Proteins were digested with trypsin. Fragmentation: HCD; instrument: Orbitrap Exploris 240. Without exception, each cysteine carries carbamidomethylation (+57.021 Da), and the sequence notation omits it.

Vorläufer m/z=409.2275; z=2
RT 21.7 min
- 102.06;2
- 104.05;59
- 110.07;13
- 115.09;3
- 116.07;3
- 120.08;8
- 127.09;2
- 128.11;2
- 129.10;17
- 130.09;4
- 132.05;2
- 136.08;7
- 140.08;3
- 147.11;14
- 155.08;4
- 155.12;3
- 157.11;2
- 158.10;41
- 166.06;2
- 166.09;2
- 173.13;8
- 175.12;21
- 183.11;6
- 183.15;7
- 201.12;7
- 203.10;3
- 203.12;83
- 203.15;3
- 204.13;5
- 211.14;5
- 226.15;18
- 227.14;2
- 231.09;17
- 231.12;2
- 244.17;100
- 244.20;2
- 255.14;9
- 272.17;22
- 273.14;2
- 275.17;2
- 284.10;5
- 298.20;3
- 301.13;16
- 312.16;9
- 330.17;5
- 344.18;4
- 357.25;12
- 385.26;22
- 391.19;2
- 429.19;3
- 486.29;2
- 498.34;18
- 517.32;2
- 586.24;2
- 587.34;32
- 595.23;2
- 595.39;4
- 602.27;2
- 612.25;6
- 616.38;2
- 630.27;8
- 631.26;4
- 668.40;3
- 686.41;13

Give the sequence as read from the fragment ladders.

For the precursor at m/z 409.2275 in charge state 2+, the neutral mass is 816.440 Da.

y ladder, starting at 19.018 for water plus a proton, read from the C-terminus:
y1 147.11: +128.09 = K
y2 244.17: +97.06 = P
y3 357.25: +113.08 = L/I
y4 486.29: +129.04 = E
y5 587.34: +101.05 = T
y6 686.41: +99.07 = V
From the final y ion to the whole peptide (MH+): 131.04 = M

The matched peptide is MVTELPK, calculated mass 816.442 Da. Note that the steps do not separate L from I.

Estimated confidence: 0.99
Fragment assignments: imm. E 102.06, imm. M 104.05, y1-H2O 129.10, y1-NH3 130.09, y1 147.11, int VT-CO 173.13, int VT-H2O 183.11, int LP-CO 183.15, int VT 201.12, a2 203.12, int LP 211.14, y2-H2O 226.15, y2-NH3 227.14, y2 244.17, int VTE-H2O 312.16, int VTE 330.17, int TEL 344.18, y3 357.25, y4 486.29, y5 587.34, y6-H2O 668.40, y6 686.41